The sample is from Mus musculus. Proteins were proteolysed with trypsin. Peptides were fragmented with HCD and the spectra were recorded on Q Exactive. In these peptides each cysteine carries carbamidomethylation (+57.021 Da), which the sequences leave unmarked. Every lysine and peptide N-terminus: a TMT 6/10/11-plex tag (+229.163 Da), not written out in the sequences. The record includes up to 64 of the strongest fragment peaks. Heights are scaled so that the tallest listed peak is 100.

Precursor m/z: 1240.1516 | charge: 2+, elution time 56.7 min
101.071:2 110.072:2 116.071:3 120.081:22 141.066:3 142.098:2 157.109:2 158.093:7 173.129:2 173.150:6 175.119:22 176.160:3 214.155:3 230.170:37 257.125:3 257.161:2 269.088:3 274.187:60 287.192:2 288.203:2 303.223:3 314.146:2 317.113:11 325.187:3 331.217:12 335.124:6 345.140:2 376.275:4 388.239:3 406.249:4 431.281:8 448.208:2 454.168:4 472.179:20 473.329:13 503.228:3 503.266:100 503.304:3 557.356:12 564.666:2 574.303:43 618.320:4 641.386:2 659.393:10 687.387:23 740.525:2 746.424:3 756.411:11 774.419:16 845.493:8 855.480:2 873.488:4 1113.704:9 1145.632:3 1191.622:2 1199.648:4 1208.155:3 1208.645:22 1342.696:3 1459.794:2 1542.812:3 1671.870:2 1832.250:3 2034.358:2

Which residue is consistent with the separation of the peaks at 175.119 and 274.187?
The peaks are 99.068 apart, matching valine (V) with residue mass 99.068.

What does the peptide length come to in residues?
The peptide is 21 residues long.

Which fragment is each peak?
101.071 -> immonium Q, 157.109 -> y1-H2O, 158.093 -> y1-NH3, 175.119 -> y1, 230.170 -> whole tag, 257.161 -> y2-NH3, 274.187 -> y2, 303.223 -> a1, 331.217 -> b1, 345.140 -> internal-TQD, 388.239 -> b2, 503.266 -> b3, 574.303 -> b4, 618.320 -> y5, 659.393 -> a5, 687.387 -> b5, 746.424 -> a6, 756.411 -> b6-H2O, 774.419 -> b6, 845.493 -> a7, 855.480 -> b7-H2O, 873.488 -> b7, 1208.155 -> p-CH4SO^2, 1542.812 -> y14-CH4SO

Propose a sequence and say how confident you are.
TGDAISVM(ox)SEVAQTLLTQDVR
Confidence in the match: high
Alternatives: none in contention